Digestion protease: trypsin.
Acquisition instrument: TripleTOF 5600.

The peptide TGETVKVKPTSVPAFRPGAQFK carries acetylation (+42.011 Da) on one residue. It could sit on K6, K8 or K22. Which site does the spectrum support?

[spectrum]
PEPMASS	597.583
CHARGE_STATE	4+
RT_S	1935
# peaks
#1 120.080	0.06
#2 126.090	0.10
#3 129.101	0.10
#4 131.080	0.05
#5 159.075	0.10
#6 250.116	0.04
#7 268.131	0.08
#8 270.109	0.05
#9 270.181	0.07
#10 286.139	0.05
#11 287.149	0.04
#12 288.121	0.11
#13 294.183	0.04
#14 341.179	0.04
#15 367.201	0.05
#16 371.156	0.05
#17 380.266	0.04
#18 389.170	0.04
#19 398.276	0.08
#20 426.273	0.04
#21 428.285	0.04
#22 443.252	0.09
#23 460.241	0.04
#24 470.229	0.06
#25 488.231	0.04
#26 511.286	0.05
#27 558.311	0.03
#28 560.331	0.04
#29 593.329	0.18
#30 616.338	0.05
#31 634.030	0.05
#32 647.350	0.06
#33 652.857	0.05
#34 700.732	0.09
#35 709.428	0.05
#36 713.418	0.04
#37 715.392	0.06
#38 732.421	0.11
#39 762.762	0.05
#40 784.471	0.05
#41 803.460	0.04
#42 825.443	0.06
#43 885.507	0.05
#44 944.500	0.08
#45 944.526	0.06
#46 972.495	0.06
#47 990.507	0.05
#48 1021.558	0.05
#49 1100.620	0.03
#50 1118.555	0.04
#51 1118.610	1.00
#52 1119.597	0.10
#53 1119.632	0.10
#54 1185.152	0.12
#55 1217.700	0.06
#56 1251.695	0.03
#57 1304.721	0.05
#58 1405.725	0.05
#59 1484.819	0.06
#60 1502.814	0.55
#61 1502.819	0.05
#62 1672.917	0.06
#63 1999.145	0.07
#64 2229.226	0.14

With the modification on K8 there is a fit to b(6) at 616.338, b(7) at 715.392 and y(15) at 1672.917; with it on K6 there is not. Localization to K8 is in line with b(8)^2 at 443.252, y(10) at 1118.610 and y(14) at 1502.814; localization to K22 is not. The modification is on K8: TGETVKVK[Acetyl]PTSVPAFRPGAQFK.

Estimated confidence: 90%
Peak assignments: 120.080 [imm. F], 126.090 [imm. K(ac)-NH3], 129.101 [y(1)-H2O], 131.080 [a(2)], 159.075 [b(2)], 268.131 [internal-PTS-H2O], 270.109 [b(3)-H2O], 270.181 [internal-VK[Acetyl]], 286.139 [internal-PTS], 288.121 [b(3)], 294.183 [y(2)], 371.156 [b(4)-H2O], 389.170 [b(4)], 398.276 [internal-KVK[Acetyl]], 428.285 [internal-TVKV], 443.252 [b(8)^2], 460.241 [a(5)], 470.229 [b(5)-H2O], 488.231 [b(5)], 511.286 [y(9)^2], 558.311 [y(15)^3], 593.329 [prec-NH3^4], 616.338 [b(6)], 634.030 [y(17)^3], 647.350 [y(6)], 652.857 [y(12)^2], 700.732 [y(19)^3], 715.392 [b(7)], 762.762 [y(21)^3], 803.460 [y(7)], 885.507 [b(8)], 1021.558 [y(9)], 1118.610 [y(10)], 1217.700 [y(11)], 1251.695 [b(12)-H2O], 1304.721 [y(12)], 1484.819 [y(14)-H2O], 1502.814 [y(14)], 1672.917 [y(15)], 1999.145 [y(18)], 2229.226 [y(20)]